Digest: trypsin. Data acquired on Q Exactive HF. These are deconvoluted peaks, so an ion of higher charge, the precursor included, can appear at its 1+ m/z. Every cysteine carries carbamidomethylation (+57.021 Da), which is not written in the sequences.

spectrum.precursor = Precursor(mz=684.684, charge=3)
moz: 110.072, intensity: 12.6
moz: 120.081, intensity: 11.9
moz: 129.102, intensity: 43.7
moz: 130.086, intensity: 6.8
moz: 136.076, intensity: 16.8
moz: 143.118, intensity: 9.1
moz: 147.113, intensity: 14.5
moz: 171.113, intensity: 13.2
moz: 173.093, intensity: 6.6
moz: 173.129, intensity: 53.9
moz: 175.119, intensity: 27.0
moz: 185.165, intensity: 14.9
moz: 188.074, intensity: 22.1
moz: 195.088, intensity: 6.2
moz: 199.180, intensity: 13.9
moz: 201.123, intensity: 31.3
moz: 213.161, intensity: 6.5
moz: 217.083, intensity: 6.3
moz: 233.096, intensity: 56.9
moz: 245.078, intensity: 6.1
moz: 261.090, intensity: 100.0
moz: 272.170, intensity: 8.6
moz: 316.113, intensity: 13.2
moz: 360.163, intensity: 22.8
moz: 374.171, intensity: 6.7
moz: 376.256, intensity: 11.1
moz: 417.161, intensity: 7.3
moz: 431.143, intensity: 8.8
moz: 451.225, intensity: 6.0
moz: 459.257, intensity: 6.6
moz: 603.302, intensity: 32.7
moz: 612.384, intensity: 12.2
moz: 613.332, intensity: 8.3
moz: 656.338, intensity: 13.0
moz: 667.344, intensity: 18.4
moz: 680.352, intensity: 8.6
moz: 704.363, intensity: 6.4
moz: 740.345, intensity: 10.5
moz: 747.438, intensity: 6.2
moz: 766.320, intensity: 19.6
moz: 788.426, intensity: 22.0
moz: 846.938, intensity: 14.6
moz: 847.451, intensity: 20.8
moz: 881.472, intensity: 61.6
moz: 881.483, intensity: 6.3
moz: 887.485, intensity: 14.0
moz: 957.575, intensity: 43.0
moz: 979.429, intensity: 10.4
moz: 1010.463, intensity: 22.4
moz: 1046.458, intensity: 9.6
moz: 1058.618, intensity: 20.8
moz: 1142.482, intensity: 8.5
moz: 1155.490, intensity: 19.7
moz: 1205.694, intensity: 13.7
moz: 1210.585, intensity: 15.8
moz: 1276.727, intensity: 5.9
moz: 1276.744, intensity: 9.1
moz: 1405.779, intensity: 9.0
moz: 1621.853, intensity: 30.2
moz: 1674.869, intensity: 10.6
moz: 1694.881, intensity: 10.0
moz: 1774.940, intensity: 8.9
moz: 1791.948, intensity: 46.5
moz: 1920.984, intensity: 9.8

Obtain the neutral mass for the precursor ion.
2051.030 Da, calculated as (m/z − 1.00728) × 3.

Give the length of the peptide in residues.
Residue count: 18.

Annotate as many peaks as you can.
147.113 = y1, 376.256 = y3, 747.438 = y6, 957.575 = y8, 1058.618 = y9, 1205.694 = y10, 1276.727 = y11, 1405.779 = y12, 1621.853 = y14, 846.938 = y15++, 1791.948 = y16, 1920.984 = y17, 261.090 = b2, 360.163 = b3, 129.102 = y1-H2O, 130.086 = y1-NH3, 1674.869 = y15-H2O, 1774.940 = y16-NH3, 887.485 = y16-H2O++, 233.096 = a2, 316.113 = DEA internal, 417.161 = ATDE internal, 120.081 = imm(F)

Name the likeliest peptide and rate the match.
MEVATDEAFTPIKQDTKK
How sure: 0.99
Lower-ranked matches: none

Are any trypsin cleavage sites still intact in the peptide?
The missed-cleavage count is 2, with no cut after K13 and K17.

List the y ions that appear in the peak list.
y1, y3, y6, y8, y9, y10, y11, y12, y14, y15, y16 and y17.

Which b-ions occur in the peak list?
b2 and b3.